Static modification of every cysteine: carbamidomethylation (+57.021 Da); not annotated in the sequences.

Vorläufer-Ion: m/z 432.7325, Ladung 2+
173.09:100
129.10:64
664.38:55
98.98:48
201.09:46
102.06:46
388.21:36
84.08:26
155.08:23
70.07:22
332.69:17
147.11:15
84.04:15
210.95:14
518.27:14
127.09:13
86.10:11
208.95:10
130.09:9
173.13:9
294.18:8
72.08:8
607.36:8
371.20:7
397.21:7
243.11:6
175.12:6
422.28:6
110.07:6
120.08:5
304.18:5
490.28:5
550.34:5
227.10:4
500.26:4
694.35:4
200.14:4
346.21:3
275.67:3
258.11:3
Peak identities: {"y1": 147.11, "y2": 294.18, "y3": 422.28, "y5": 550.34, "y5++": 275.67, "y6": 607.36, "y6++": 304.18, "y7": 664.38, "y7++": 332.69, "y8++": 397.21, "b2": 201.09, "b3": 258.11, "y1-H2O": 129.10, "y1-NH3": 130.09, "y8-H2O++": 388.21, "a2": 173.09, "internal AK": 200.14, "internal GGGA": 243.11, "E-H2O immonium": 84.04, "K-NH3 immonium": 84.08, "E immonium": 102.06, "F immonium": 120.08}
Sequence: AEGGGAKFK
Est. probability: 99%
Formula: C38H61N11O12; Error: +0.4 ppm; Backbone bonds with an ion: 7 of 8; Measured neutral mass: 863.450 Da; Cleavage: one end was not made by the enzyme; Residues the ladder does not order: G5-A6

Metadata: The study covers Homo sapiens and Mus musculus. The digestion used trypsin. Spectrometer: Q Exactive.